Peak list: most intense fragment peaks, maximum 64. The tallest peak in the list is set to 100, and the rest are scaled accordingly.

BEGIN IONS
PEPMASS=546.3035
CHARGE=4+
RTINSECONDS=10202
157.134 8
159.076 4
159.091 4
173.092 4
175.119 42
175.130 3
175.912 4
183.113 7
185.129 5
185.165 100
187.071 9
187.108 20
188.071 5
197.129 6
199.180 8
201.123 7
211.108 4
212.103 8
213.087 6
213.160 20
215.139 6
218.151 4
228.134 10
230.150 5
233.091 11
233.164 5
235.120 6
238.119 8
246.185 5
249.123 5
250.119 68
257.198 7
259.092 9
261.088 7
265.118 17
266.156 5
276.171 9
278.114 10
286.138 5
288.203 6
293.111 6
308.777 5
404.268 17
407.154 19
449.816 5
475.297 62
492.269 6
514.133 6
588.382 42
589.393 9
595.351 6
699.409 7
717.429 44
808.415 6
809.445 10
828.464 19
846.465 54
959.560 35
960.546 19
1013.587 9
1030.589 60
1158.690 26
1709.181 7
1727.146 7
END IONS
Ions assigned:
  175.12 y1 +R
  404.27 y3 +TK
  475.30 y4 +A
  588.38 y5 +L
  717.43 y6 +E
  846.47 y7 +E
  959.56 y8 +L
  1030.59 y9 +A
  1158.69 y10 +K
  213.16 b2 +VI
  699.41 y6-H2O
  828.46 y7-H2O
  185.17 a2
  157.13 int. AL-CO
  173.09 int. AT
  185.13 int. AL
  228.13 int. IN
  230.15 int. TK
  250.12 int. NY-CO
  257.20 int. KK
  259.09 int. EE
  265.12 int. YE-CO
  276.17 int. FK
  278.11 int. NY
  293.11 int. YE
  407.15 int. NYE
Likeliest peptide: VINYEEFKKALEELATKR picked at isotope +1 [good, 85%] or another sequence or form [speculative, 15%]
Modified residues: none | Monoisotopic mass: 2180.1841 Da | Organism: Homo sapiens | Neutral mass: 2181.185 Da (M+1 peak) | Stretches of unproven order: V1-I2, N3-K8, T16-K17

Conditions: Source organism: Homo sapiens. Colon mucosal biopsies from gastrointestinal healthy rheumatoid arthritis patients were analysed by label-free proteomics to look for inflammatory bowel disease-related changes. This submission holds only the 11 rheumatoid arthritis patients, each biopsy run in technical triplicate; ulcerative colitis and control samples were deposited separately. Experimental condition: material: colon mucosa biopsy; clinical group: rheumatoid arthritis, gastrointestinal healthy; method: label-free LC-MS/MS, Q Exactive Plus, positive DDA. Protease used: trypsin. Spectra were acquired by HCD fragmentation.